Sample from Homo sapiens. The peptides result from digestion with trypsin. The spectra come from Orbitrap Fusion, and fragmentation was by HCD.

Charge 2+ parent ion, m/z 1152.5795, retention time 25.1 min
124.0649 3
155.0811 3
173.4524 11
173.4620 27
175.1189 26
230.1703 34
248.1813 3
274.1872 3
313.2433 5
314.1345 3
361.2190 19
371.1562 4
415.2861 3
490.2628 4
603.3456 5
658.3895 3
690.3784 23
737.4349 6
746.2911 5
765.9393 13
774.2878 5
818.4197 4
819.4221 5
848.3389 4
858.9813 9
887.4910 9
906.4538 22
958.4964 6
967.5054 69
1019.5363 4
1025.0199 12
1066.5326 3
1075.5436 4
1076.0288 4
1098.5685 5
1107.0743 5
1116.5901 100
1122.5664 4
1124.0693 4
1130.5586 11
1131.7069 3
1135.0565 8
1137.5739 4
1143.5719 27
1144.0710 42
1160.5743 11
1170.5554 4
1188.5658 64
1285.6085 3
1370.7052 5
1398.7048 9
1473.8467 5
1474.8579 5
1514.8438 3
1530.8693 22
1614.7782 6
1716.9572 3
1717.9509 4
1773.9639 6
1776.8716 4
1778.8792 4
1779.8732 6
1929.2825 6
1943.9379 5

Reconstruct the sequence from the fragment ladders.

The precursor ion at m/z 1152.5795 carries charge 2+, so its neutral mass is 2303.144 Da.

With water plus a proton (19.018) as the starting point, the y ladder from the C-terminus reads:
y1 175.1189: +156.1011 = R
y2 274.1872: +99.0683 = V
y3 361.2190: +87.0318 = S
y4 490.2628: +129.0438 = E
y5 603.3456: +113.0828 = L/I
y6 690.3784: +87.0328 = S
y7 819.4221: +129.0437 = E
y8 906.4538: +87.0317 = S
y9 1019.5363: +113.0825 = L/I
y10 1116.5901: +97.0538 = P
y11 1473.8467: +357.2566 = K(+229.16)
y12 1530.8693: +57.0226 = G
y13 1716.9572: +186.0879 = W
y14 1773.9639: +57.0067 = G
The whole peptide (MH+) lies 530.19 above the last y ion, matching unidentified residues

b series, N-terminal residue first, counted from a proton (1.007):
b2 155.0811: +154.0738 = possibly G + P
b4 371.1562: +216.0751 = possibly D + T, or E + S
b? 774.2878: +403.1316 = unidentified residues
b? 1188.5658: +414.2780 = possibly G + K(+229.16)
b? 1285.6085: +97.0427 = P
b? 1398.7048: +113.0963 = L/I
b? 1614.7782: +216.0734 = possibly D + T, or E + S
b? 1943.9379: +329.1597 = unidentified residues
From the last b ion up to MH+ less water: 342.20 = unidentified residues

Between the cleavages of b 371.1562 and y 1773.9639, by the precursor mass: 160.04 = C(+57.02)

That gives (154.0738 Da)(216.0751 Da)C(+57.02)GWGK(+229.16)PLSESLESVR; these steps do not settle the rest. Any L could be I.

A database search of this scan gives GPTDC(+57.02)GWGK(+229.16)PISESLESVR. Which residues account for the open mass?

154.0738 Da is GP, whose residues add up to 154.074.
216.0751 Da is TD, whose residues add up to 216.075.
The peptide's calculated mass is 2303.142 Da.

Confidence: 0.99
Peak annotations: 155.0811 = b2 | 175.1189 = y1 | 230.1703 = tag ion | 274.1872 = y2 | 314.1345 = int(PTD) | 361.2190 = y3 | 371.1562 = b4 | 415.2861 = int(GK(+229.16)) | 490.2628 = y4 | 603.3456 = y5 | 658.3895 = int(GWGK(+229.16)) | 690.3784 = y6 | 737.4349 = y11^2 | 746.2911 = a7 | 765.9393 = y12^2 | 774.2878 = b7 | 819.4221 = y7 | 858.9813 = y13^2 | 887.4910 = y14^2 | 906.4538 = y8 | 958.4964 = y15-18^2 | 967.5054 = y15^2 | 1019.5363 = y9 | 1025.0199 = y16^2 | 1066.5326 = y17-18^2 | 1075.5436 = y17^2 | 1116.5901 = y10 | 1124.0693 = y18^2 | 1143.5719 = precursor-18^2 | 1144.0710 = precursor-17^2 | 1160.5743 = a9 | 1170.5554 = b9-18 | 1188.5658 = b9 | 1285.6085 = b10 | 1370.7052 = a11 | 1398.7048 = b11 | 1473.8467 = y11 | 1474.8579 = y11 isotope | 1530.8693 = y12 | 1614.7782 = b13 | 1716.9572 = y13 | 1717.9509 = y13 isotope | 1773.9639 = y14 | 1943.9379 = b16